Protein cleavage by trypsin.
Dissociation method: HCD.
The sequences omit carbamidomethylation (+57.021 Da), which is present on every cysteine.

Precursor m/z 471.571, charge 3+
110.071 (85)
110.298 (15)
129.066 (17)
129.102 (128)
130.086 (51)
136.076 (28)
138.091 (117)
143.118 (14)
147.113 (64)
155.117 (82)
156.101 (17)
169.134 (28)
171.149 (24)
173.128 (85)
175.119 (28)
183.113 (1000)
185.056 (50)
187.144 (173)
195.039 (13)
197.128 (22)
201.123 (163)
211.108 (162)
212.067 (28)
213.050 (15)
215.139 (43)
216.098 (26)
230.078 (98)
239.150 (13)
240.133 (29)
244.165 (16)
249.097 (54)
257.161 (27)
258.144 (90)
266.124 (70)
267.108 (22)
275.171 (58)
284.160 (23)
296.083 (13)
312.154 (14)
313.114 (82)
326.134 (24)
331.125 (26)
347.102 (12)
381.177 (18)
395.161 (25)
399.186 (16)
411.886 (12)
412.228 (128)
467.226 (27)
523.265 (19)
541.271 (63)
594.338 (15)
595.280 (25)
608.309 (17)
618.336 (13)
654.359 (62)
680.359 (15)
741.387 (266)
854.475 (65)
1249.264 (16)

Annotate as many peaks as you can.
immonium H	110.071
y1-H2O	129.102
y1-NH3	130.086
y2^2	138.091
y1	147.113
a2	201.123
b2-H2O	211.108
y2-H2O	257.161
y2-NH3	258.144
y2	275.171
int DNT-H2O	313.114
b3-H2O	326.134
int DNT	331.125
y3	412.228
int SLEH	467.226
y4-H2O	523.265
y4	541.271
y5	654.359
y6	741.387
y7	854.475

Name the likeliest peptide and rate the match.
EVDNTLSLEHQK
Confidence: high, 99%